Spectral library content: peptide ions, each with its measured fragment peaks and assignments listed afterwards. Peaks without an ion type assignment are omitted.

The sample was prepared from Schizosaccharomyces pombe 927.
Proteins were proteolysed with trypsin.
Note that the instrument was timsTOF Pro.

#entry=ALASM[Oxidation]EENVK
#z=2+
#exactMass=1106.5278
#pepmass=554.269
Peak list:
m_z:256.1636; rel:10; annotation:b3,
m_z:360.2243; rel:16; annotation:y3,
m_z:489.2627; rel:10; annotation:y4,
m_z:618.3105; rel:24; annotation:y5,
m_z:765.3452; rel:60; annotation:y6,
m_z:788.3767; rel:10; annotation:y7-CH4SO,
m_z:852.3778; rel:35; annotation:y7,
m_z:859.4111; rel:88; annotation:y8-CH4SO,
m_z:905.4064; rel:20; annotation:y8-H2O,
m_z:923.4192; rel:100; annotation:y8
Reliability: 0.99

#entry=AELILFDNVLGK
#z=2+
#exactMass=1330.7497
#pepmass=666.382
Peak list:
m_z:314.1689; rel:100; annotation:b3,
m_z:317.2150; rel:20; annotation:y3,
m_z:329.1454; rel:11; annotation:int. DNV,
m_z:374.2436; rel:10; annotation:int. ILF,
m_z:377.1452; rel:9; annotation:int. FDN,
m_z:399.2580; rel:16; annotation:y4-NH3,
m_z:427.2532; rel:43; annotation:b4,
m_z:476.2171; rel:7; annotation:int. FDNV,
m_z:512.3425; rel:11; annotation:a5,
m_z:530.3320; rel:27; annotation:y5,
m_z:540.3414; rel:10; annotation:b5,
m_z:645.3571; rel:58; annotation:y6,
m_z:657.3752; rel:10; annotation:prec-H2O 2+,
m_z:774.4078; rel:11; annotation:y7-H2O,
m_z:792.4250; rel:98; annotation:y7,
m_z:905.5120; rel:58; annotation:y8,
m_z:1018.5885; rel:88; annotation:y9,
m_z:1131.6796; rel:11; annotation:y10
Reliability: 0.99

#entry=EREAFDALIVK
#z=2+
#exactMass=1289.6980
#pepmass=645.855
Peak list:
m_z:246.1810; rel:10; annotation:y2,
m_z:374.6600; rel:2; annotation:b6 2+,
m_z:398.1680; rel:2; annotation:b3-NH3,
m_z:410.1806; rel:2; annotation:b7 2+,
m_z:458.2360; rel:2; annotation:a4,
m_z:466.7352; rel:1; annotation:b8 2+,
m_z:472.3480; rel:3; annotation:y4,
m_z:486.2337; rel:2; annotation:b4,
m_z:543.3873; rel:4; annotation:y5,
m_z:633.3010; rel:4; annotation:b5,
m_z:636.8513; rel:2; annotation:prec-H2O 2+,
m_z:637.3377; rel:3; annotation:prec-NH3 2+,
m_z:730.3193; rel:4; annotation:b6-H2O,
m_z:748.3265; rel:54; annotation:b6,
m_z:788.4492; rel:2; annotation:y7-NH3,
m_z:819.3616; rel:43; annotation:b7,
m_z:904.4486; rel:11; annotation:a8,
m_z:932.4456; rel:25; annotation:b8,
m_z:1017.5416; rel:21; annotation:a9,
m_z:1045.5350; rel:22; annotation:b9,
m_z:1144.6152; rel:6; annotation:b10,
m_z:1290.7058; rel:100; annotation:prec
Reliability: 0.95

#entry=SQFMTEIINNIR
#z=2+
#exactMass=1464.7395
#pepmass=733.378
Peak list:
m_z:216.0988; rel:37; annotation:b2,
m_z:363.1660; rel:26; annotation:b3,
m_z:371.7347; rel:11; annotation:y6 2+,
m_z:402.2473; rel:11; annotation:y3,
m_z:477.1833; rel:5; annotation:b4-NH3,
m_z:516.2865; rel:28; annotation:y4,
m_z:543.2897; rel:11; annotation:y9-H2O 2+,
m_z:577.2421; rel:7; annotation:b5-H2O,
m_z:595.2511; rel:5; annotation:b5,
m_z:629.3725; rel:64; annotation:y5,
m_z:725.4275; rel:7; annotation:y6-NH3,
m_z:742.4569; rel:56; annotation:y6,
m_z:837.3860; rel:8; annotation:b7,
m_z:871.4969; rel:58; annotation:y7,
m_z:955.5331; rel:5; annotation:y8-NH3,
m_z:972.5466; rel:100; annotation:y8,
m_z:1103.5864; rel:32; annotation:y9,
m_z:1250.6456; rel:14; annotation:y10
Reliability: 0.99

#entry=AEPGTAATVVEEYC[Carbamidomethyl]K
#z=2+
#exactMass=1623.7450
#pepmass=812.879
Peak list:
m_z:456.2025; rel:4; annotation:b5,
m_z:581.2413; rel:8; annotation:y4-H2O,
m_z:598.2742; rel:3; annotation:b7,
m_z:599.2468; rel:6; annotation:y4,
m_z:699.3274; rel:3; annotation:b8,
m_z:728.2780; rel:6; annotation:y5,
m_z:768.8401; rel:3; annotation:y14-NH3 2+,
m_z:809.3656; rel:3; annotation:y6-H2O,
m_z:827.3622; rel:4; annotation:y6,
m_z:926.4302; rel:11; annotation:y7,
m_z:1027.4806; rel:5; annotation:y8,
m_z:1406.6499; rel:14; annotation:y13-H2O,
m_z:1424.6729; rel:100; annotation:y13
Reliability: 0.99